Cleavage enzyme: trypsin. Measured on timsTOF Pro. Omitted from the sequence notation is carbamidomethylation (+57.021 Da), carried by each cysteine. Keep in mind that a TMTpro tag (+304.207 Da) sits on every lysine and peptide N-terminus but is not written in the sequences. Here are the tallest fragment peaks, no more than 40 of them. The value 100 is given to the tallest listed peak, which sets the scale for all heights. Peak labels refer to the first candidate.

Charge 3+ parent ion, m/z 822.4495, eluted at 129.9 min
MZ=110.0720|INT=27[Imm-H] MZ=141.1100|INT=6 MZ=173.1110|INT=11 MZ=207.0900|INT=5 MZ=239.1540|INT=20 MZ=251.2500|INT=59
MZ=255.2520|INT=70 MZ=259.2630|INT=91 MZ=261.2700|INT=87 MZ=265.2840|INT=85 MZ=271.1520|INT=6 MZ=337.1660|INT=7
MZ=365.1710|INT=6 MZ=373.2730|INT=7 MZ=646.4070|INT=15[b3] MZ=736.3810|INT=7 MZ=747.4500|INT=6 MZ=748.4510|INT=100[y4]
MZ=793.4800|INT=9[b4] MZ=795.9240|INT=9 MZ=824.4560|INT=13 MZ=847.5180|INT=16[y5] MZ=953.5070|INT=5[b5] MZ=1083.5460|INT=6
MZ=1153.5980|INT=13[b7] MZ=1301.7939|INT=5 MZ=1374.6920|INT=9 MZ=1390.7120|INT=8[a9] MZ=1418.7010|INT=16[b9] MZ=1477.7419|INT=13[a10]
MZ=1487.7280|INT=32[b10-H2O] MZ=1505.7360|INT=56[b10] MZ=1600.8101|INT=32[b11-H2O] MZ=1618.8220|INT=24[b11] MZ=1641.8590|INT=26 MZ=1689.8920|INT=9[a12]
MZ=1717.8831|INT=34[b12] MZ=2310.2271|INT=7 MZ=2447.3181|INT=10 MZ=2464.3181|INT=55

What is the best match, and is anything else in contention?
  LLDFCEAQHSLVPAEK | 0.99

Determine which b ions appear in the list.
b3, b4, b5, b7, b9, b10, b11 and b12.

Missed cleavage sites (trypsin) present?
Missed sites: 0.